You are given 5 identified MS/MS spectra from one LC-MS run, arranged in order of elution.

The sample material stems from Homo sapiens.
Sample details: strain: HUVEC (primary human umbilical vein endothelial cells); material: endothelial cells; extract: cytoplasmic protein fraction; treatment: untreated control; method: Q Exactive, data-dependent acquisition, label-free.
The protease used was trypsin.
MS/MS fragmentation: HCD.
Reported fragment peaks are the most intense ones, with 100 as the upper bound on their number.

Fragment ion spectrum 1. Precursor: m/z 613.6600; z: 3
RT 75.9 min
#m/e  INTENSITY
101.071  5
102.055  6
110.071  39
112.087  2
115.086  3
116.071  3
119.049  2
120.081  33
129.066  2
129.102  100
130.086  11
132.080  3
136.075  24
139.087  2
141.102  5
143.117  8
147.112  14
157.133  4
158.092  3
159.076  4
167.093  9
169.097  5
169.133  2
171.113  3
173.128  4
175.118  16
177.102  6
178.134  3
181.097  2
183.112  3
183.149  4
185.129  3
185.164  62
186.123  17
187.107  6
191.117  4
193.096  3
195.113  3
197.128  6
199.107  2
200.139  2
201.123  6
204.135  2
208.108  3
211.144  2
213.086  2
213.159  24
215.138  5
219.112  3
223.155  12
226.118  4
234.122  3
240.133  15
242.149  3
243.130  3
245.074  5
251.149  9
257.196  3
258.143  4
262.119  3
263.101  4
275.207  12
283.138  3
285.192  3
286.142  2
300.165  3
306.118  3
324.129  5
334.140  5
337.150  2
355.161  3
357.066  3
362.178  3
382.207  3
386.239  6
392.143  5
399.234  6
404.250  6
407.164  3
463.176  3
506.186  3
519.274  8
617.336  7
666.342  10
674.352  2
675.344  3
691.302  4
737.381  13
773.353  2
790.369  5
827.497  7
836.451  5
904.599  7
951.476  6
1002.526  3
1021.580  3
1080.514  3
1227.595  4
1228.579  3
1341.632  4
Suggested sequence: VLVGKNFEDVAFDEKK with an M+1 precursor (good)
Species: Homo sapiens
Matched peaks:
- 102.055: Imm-E
- 120.081: Imm-F
- 129.102: y1-H2O
- 130.086: y1-NH3
- 147.112: y1
- 185.164: a2
- 213.159: b2
- 257.196: y2-H2O
- 275.207: y2
- 285.192: internal-VGK
- 300.165: internal-GKN
- 334.140: internal-AFD
- 386.239: y3-H2O
- 392.143: internal-FED
- 399.234: internal-VGKN
- 404.250: y3
- 506.186: internal-NFED
- 519.274: y4
- 666.342: y5
- 737.381: y6
- 836.451: y7
- 951.476: y8
- 1002.526: b9
- 1080.514: y9
- 1227.595: y10
- 1341.632: y11

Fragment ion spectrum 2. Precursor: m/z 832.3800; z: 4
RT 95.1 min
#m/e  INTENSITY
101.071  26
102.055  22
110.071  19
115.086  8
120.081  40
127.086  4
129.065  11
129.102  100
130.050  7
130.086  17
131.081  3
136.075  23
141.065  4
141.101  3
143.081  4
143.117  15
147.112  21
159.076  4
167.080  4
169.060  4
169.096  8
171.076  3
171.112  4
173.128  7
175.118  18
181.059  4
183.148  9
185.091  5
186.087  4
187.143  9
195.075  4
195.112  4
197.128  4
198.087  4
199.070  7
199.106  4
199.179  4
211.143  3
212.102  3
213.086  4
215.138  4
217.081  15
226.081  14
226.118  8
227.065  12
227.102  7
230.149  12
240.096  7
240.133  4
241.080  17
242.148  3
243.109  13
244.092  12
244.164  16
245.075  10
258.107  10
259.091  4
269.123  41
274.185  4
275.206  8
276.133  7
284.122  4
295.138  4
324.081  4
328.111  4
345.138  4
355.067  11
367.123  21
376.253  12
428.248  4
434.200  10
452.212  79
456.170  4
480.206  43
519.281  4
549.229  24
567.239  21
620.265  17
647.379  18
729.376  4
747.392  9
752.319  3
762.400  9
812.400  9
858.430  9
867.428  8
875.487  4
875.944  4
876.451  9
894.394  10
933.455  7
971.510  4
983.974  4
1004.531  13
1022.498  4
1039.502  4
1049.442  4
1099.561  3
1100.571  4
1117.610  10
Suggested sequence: [Acetyl]-QGMDLSANQDEETDQETFQLEIDRDTKK (good)
Species: Homo sapiens
Matched peaks:
- 101.071: Imm-Q
- 102.055: Imm-E
- 120.081: Imm-F
- 129.102: y1-H2O
- 130.086: y1-NH3
- 143.081: a1
- 147.112: y1
- 171.076: b1
- 275.206: y2
- 376.253: y3
- 647.379: y5
- 747.392: y12++
- 762.400: y6
- 867.428: y14-NH3++
- 875.487: y7
- 875.944: y14++
- 933.455: y15++
- 983.974: y16++
- 1004.531: y8
- 1039.502: y17-H2O++
- 1100.571: y9-NH3
- 1117.610: y9

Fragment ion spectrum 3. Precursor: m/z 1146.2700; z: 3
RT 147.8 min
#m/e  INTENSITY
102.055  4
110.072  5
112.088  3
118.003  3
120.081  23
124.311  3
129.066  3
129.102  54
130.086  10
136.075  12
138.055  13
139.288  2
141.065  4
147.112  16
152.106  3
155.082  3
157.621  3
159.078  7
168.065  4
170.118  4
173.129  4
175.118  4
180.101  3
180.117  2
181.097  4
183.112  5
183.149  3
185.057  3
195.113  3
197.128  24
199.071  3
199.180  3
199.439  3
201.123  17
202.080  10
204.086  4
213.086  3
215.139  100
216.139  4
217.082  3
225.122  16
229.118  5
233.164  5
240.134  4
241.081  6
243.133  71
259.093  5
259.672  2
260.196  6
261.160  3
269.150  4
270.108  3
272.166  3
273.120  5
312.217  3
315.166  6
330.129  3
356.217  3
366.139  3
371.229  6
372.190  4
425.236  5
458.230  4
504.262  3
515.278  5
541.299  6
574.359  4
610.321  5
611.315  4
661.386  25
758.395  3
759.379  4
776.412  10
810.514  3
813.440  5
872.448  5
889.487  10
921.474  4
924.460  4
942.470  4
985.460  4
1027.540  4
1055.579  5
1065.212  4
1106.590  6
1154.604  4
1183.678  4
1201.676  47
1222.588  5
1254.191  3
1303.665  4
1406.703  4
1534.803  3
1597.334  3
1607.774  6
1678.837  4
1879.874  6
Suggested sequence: ELISNASDALDKIRYESLTDPSKLDSGKELK with an M+1 precursor (good)
Matched peaks:
- 102.055: a1
- 112.088: Imm-R-NH3
- 129.102: y1-H2O
- 130.086: y1-NH3
- 136.075: Imm-Y
- 141.065: internal-AS-H2O
- 147.112: y1
- 159.078: internal-AS
- 173.129: internal-IS-CO
- 183.112: internal-IS-H2O
- 199.071: internal-ES-H2O
- 201.123: internal-IS
- 202.080: internal-SN
- 213.086: internal-DP
- 215.139: a2
- 217.082: internal-ES
- 225.122: b2-H2O
- 229.118: internal-LD
- 243.133: b2
- 260.196: y2
- 273.120: internal-SNA
- 315.166: internal-ISN
- 356.217: b3
- 371.229: y3-H2O
- 425.236: b4-H2O
- 541.299: internal-PSKLD
- 574.359: y5
- 610.321: b6-H2O
- 661.386: y6
- 758.395: y7-H2O
- 759.379: y7-NH3
- 776.412: y7
- 1201.676: y11
- 1597.334: y29++

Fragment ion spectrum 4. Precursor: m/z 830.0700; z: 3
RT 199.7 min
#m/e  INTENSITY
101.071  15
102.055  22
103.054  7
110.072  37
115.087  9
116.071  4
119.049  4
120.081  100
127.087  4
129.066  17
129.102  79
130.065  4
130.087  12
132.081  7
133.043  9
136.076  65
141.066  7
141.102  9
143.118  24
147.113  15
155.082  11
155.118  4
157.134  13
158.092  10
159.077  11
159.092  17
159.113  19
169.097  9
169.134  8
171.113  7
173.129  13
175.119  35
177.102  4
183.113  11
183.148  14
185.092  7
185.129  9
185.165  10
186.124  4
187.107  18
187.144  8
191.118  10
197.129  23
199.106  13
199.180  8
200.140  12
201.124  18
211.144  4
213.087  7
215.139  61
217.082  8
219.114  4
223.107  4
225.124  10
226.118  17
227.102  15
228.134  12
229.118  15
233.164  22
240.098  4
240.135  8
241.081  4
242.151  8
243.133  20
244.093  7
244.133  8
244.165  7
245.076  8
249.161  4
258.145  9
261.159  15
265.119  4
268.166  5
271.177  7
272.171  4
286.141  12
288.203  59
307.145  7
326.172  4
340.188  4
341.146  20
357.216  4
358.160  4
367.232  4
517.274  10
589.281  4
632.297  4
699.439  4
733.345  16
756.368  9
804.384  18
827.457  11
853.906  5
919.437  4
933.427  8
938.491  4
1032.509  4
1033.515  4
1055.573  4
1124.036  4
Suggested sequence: EILDESLRLLDEEEATDNDLR (good)
Species: Homo sapiens
Matched peaks:
- 102.055: a1
- 158.092: y1-NH3
- 175.119: y1
- 215.139: a2
- 225.124: b2-H2O
- 243.133: b2
- 271.177: y2-NH3
- 288.203: y2
- 358.160: internal-LDE
- 517.274: y4
- 632.297: y5
- 733.345: y6
- 804.384: y7
- 933.427: y8
- 938.491: b8-H2O

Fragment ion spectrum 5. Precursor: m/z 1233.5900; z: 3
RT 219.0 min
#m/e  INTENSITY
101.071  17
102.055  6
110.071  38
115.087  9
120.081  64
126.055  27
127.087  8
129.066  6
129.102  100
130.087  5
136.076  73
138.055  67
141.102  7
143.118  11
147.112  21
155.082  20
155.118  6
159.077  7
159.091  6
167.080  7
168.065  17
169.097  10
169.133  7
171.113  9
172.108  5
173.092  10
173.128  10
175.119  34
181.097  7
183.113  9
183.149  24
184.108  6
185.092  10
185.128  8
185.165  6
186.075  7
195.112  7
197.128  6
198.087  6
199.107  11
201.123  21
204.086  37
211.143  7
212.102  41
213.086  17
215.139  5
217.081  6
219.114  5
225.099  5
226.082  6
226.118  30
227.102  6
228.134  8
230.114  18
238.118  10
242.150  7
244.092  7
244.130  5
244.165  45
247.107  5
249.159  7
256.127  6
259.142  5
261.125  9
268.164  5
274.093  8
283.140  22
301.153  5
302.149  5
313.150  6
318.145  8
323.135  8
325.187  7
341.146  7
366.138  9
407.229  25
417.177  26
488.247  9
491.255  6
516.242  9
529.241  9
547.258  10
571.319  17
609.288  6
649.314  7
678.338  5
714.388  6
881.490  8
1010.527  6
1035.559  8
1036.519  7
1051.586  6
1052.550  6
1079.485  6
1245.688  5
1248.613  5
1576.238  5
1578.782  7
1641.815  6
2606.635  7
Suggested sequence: GATATYIEEDDVNNYSIHDVVM[Oxidation]PLPGFDVIYPK (good)
Species: Homo sapiens
Matched peaks:
- 101.071: a2
- 102.055: Imm-E
- 110.071: Imm-H
- 120.081: Imm-F
- 129.066: b2
- 129.102: y1-H2O
- 130.087: y1-NH3
- 136.076: Imm-Y
- 147.112: y1
- 212.102: b3-H2O
- 226.118: internal-ATA-H2O
- 230.114: b3
- 244.130: internal-ATA
- 244.165: y2
- 268.164: internal-LPG
- 283.140: b4-H2O
- 301.153: b4
- 302.149: internal-PGF
- 407.229: y3
- 417.177: internal-PGFD
- 516.242: internal-PGFDV
- 547.258: b6-H2O
- 678.338: b7
- 881.490: y7
- 1035.559: y9
- 1245.688: y11